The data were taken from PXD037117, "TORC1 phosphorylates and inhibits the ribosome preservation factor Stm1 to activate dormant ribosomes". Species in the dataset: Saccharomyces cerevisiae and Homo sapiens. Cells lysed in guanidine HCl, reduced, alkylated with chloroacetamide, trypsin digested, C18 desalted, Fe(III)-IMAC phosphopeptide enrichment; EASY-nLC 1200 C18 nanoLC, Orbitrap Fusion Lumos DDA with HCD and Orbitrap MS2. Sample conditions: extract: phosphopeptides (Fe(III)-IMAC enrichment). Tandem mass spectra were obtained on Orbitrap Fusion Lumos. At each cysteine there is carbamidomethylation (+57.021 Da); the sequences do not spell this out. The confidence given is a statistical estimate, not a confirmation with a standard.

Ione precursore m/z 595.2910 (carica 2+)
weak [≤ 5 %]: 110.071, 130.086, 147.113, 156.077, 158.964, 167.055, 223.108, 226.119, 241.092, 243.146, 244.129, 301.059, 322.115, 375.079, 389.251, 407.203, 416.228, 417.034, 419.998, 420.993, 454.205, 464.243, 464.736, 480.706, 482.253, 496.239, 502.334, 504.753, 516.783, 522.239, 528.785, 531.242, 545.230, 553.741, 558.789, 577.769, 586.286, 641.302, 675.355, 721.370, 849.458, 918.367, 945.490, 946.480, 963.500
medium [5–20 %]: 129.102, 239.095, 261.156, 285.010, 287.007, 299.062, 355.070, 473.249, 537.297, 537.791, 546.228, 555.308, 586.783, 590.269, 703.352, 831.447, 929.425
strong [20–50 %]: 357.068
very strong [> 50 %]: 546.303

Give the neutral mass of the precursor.
With 1.00728 as the proton mass, (m/z − 1.00728) × 2 = 1188.567 Da.

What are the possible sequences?
SYRNS[Phospho]IKNK
Posterior probability: 0.90
Other candidates: S[Phospho]YRNSIKNK (0.10)
Too few site-determining ions to place the modification firmly.

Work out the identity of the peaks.
- 129.10: y1-H2O
- 130.09: y1-NH3
- 147.11: y1
- 223.11: a2
- 243.15: y2-H2O
- 244.13: y2-NH3
- 261.16: y2
- 389.25: y3
- 407.20: b3
- 416.23: b7-H3PO4^2
- 473.25: b8-H3PO4^2
- 502.33: y4
- 522.24: b8^2
- 546.30: p-H3PO4^2
- 586.29: p-H2O^2
- 586.78: p-NH3^2
- 590.27: b5-H3PO4
- 703.35: b6-H3PO4
- 831.45: b7-H3PO4
- 929.43: b7
- 945.49: b8-H3PO4
- 946.48: b8-H3PO4 iso1